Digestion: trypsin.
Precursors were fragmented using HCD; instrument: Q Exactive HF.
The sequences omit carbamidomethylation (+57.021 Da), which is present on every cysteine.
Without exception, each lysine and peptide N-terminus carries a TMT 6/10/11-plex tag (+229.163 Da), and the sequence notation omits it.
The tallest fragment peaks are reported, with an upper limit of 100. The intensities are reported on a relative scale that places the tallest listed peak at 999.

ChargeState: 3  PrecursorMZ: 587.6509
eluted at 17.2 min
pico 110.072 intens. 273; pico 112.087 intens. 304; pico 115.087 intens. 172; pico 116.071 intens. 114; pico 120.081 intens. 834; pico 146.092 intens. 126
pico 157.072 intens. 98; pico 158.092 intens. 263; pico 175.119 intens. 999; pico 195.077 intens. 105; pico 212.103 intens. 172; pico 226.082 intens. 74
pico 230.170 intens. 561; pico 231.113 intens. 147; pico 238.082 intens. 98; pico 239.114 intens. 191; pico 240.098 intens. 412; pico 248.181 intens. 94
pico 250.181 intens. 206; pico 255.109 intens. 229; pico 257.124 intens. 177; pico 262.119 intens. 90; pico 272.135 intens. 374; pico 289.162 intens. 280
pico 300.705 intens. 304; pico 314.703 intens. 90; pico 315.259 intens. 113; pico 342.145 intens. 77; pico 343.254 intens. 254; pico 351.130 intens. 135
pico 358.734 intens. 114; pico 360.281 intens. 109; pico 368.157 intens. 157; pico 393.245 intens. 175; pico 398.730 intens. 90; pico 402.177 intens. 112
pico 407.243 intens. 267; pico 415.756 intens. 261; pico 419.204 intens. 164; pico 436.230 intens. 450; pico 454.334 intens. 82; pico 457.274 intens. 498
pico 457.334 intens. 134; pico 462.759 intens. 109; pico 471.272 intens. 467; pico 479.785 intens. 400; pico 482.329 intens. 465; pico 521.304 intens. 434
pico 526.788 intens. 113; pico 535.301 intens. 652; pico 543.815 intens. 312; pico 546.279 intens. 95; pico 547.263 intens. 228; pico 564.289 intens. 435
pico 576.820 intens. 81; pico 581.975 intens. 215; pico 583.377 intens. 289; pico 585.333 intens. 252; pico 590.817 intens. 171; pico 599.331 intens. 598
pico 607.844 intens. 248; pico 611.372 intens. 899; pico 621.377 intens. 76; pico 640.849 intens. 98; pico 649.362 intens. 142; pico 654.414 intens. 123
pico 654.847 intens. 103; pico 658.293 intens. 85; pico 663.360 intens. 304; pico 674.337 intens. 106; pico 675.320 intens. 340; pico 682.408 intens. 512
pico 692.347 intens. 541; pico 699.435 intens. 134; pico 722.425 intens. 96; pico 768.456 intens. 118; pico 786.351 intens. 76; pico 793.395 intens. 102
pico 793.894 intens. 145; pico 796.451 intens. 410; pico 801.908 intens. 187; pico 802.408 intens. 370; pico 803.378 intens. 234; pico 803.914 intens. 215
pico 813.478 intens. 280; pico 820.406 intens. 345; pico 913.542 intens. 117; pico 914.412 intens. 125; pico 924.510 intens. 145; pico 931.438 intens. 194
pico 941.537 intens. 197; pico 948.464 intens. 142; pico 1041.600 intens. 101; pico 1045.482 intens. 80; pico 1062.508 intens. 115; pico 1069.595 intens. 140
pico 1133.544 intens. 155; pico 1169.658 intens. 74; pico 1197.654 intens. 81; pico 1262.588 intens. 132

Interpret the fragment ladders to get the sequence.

The uncharged mass of the precursor at m/z 587.6509 (3+) is 1759.931 Da.

From the C-terminus, the y series, with water plus one proton (19.018) as its origin:
y1 175.119: +156.101 = R
y2 289.162: +114.043 = N
y3 436.230: +147.068 = F
y4 564.289: +128.059 = Q
y5 692.347: +128.058 = Q
y6 820.406: +128.059 = Q
y7 948.464: +128.058 = Q
y8 1062.508: +114.044 = N
y9 1133.544: +71.036 = A
y10 1262.588: +129.044 = E
From: last y ion; to: whole peptide (MH+); difference: 498.35 = possibly L/I + R, after taking off the terminal +229.16 (order not shown)

Stepping through the b ions from the N-terminus, beginning from a proton (1.007):
b1 343.254: +342.247 = L/I with the terminal +229.16
b(n) 699.435: +356.181 = a stretch that the mass alone does not identify
b(n) 813.478: +114.043 = N
b(n) 941.537: +128.059 = Q
b(n) 1069.595: +128.058 = Q
b(n) 1197.654: +128.059 = Q

Joining the ladders at b 343.254 and y 1262.588: 156.10 = R

Spectrum assigned to LREANQQQQFNR (calc. 1759.928 Da). The ladders do not distinguish L from I.

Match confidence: firm, 99%
Fragment matches: 112.087: R-NH3 immonium, 120.081: F immonium, 158.092: y1-NH3, 175.119: y1, 230.170: whole tag, 250.181: b2(2+), 257.124: int(QQ), 262.119: int(FN), 272.135: y2-NH3, 289.162: y2, 314.703: b3(2+), 315.259: a1, 343.254: b1, 398.730: b5-NH3(2+), 407.243: b5(2+), 419.204: y3-NH3, 436.230: y3, 462.759: b6-NH3(2+), 471.272: b6(2+), 482.329: b2-NH3, 526.788: b7-NH3(2+), 535.301: b7(2+), 546.279: y4-H2O, 547.263: y4-NH3, 564.289: y4, 581.975: p-NH3(3+), 590.817: b8-NH3(2+), 599.331: b8(2+), 611.372: b3-NH3, 654.847: b9-NH3(2+), 663.360: b9(2+), 675.320: y5-NH3, 682.408: b4-NH3, 692.347: y5, 699.435: b4, 796.451: b5-NH3, 803.378: y6-NH3, 813.478: b5, 820.406: y6, 913.542: a6, 924.510: b6-NH3, 931.438: y7-NH3, 941.537: b6, 948.464: y7, 1041.600: a7, 1045.482: y8-NH3, 1062.508: y8, 1069.595: b7, 1133.544: y9, 1169.658: a8, 1197.654: b8, 1262.588: y10